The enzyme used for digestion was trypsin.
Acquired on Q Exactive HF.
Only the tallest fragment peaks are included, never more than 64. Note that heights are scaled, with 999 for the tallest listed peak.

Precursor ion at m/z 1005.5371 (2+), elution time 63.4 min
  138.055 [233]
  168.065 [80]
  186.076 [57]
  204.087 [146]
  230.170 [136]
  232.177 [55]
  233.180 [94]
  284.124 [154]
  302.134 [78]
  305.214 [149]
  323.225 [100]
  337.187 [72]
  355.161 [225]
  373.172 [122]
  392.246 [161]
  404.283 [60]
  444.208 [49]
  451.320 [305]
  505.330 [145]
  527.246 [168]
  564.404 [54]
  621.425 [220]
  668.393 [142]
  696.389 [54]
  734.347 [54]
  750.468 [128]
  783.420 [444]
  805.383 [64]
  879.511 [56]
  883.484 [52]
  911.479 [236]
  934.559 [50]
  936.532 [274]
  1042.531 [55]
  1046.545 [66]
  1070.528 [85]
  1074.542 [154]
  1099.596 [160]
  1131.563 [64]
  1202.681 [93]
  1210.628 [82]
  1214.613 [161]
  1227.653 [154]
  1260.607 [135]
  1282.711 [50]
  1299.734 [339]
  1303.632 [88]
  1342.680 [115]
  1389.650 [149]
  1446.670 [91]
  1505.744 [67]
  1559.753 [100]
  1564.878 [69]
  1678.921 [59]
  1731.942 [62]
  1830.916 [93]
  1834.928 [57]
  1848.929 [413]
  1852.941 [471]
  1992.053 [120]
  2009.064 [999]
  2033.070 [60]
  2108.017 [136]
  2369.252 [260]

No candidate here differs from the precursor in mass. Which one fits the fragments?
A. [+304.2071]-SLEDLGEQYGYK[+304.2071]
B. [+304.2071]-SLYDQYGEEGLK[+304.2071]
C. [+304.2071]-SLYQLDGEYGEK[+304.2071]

The peptide is [+304.2071]-SLYDQYGEEGLK[+304.2071] (B). Series b and y, matched ions: 5 for A, 21 for B and 9 for C.

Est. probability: 0.99
Matched peaks:
  305.214 intact tag
  392.246 b1
  451.320 y1
  505.330 b2
  564.404 y2
  621.425 y3
  668.393 b3
  750.468 y4
  783.420 b4
  879.511 y5
  883.484 a5
  911.479 b5
  936.532 y6
  1046.545 a6
  1074.542 b6
  1099.596 y7
  1131.563 b7
  1210.628 y8-NH3
  1227.653 y8
  1260.607 b8
  1342.680 y9
  1389.650 b9
  1446.670 b10
  1505.744 y10
  1559.753 b11